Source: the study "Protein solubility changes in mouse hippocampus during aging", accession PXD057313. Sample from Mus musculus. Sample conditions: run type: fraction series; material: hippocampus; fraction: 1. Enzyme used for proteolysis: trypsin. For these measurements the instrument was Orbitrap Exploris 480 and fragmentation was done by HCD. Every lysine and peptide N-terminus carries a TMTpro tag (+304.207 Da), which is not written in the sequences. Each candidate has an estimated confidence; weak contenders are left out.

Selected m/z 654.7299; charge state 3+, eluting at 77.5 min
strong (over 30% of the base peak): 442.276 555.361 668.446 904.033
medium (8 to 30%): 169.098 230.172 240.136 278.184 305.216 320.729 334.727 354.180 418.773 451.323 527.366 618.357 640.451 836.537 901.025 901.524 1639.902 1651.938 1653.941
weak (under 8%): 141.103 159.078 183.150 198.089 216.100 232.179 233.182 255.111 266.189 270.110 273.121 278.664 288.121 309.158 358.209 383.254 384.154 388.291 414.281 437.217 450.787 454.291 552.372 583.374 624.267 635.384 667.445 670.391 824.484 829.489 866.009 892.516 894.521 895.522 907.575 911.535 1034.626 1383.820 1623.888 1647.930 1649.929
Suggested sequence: SSRPPVPISNATK
Estimated confidence: high, 90%
Next best: none found
Mods: only the fixed ones
Elemental formula: C74[13C]14H150N20[15N]4O25
Mass error: +6.3 ppm
Explained intensity: 11%
Protein match: Calmodulin-regulated spectrin-associated protein 1 (Camsap1, A2AHC3)
Protein's organism: Mus musculus
Observed mass: 1961.168 Da
Stretches of unproven order: S1-R3, P7-I8, S9-N10
Peak identities:
- 618.357: b(3)-NH3
- 451.323: y(1)
- 305.216: cleaved tag
- 358.209: b(4)-NH3²⁺
- 552.372: y(2)
- 635.384: b(3)
- 824.484: y(5)
- 911.535: b(6)-NH3
- 670.391: b(10)²⁺
- 1034.626: y(7)
- 829.489: b(5)